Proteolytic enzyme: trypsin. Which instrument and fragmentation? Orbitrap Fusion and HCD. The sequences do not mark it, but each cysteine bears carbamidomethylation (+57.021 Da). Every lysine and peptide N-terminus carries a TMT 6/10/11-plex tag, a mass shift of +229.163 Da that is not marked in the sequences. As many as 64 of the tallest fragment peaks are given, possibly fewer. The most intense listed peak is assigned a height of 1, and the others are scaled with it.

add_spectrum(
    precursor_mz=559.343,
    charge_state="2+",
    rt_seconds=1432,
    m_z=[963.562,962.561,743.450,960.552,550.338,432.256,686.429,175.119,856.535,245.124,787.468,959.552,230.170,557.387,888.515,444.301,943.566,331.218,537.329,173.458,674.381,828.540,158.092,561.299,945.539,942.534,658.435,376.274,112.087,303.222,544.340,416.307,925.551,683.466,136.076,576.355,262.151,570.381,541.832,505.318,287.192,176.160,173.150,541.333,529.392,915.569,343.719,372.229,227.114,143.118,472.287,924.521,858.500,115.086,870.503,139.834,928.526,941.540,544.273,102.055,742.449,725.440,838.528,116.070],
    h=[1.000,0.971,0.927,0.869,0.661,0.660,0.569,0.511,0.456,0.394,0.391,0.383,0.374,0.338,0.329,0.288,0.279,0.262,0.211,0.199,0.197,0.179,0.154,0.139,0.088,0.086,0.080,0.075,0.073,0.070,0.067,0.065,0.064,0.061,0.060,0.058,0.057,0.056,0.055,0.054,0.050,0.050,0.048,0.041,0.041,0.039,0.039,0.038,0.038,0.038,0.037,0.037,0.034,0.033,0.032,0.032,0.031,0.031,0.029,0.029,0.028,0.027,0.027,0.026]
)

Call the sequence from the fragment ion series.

Charge 2+ and m/z 559.343 put the neutral mass of the precursor at 1116.671 Da.

For the y series, read from the C-terminus and start from water plus a proton (19.018):
y1 175.119: +156.101 = R
y2 262.151: +87.032 = S
y4 432.256: +170.105 = a gap consistent with A + V, or G + L/I
y5 561.299: +129.043 = E
y6 674.381: +113.082 = L/I
y7 787.468: +113.087 = L/I
Taking the last y ion from MH+ leaves 330.21 = T with the terminal +229.16

Series: b; read from: N-terminus; start: a proton (1.007):
b1 331.218: +330.211 = T with the terminal +229.16
b2 444.301: +113.083 = L/I
b3 557.387: +113.086 = L/I
b4 686.429: +129.042 = E
b5 743.450: +57.021 = G
b6 856.535: +113.085 = L/I
b7 943.566: +87.031 = S
The whole peptide (MH+ - H2O) lies 156.10 above the last b ion, matching R

Match = TLLEGISR, mass (calc.) = 1116.671 Da. Telling L from I takes more than these masses.

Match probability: 99%
Ions assigned: immonium E at 102.055 | immonium R-NH3 at 112.087 | y1-NH3+ at 158.092 | y1+ at 175.119 | whole tag at 230.170 | y2-NH3+ at 245.124 | y2+ at 262.151 | a1+ at 303.222 | b1+ at 331.218 | a2+ at 416.307 | y4+ at 432.256 | b2+ at 444.301 | a3+ at 529.392 | y5-NH3+ at 544.273 | prec-H2O++ at 550.338 | b3+ at 557.387 | y5+ at 561.299 | a4+ at 658.435 | y6+ at 674.381 | b4+ at 686.429 | b5-H2O+ at 725.440 | b5+ at 743.450 | y7+ at 787.468 | a6+ at 828.540 | b6-H2O+ at 838.528 | b6+ at 856.535 | a7+ at 915.569 | b7-H2O+ at 925.551 | b7+ at 943.566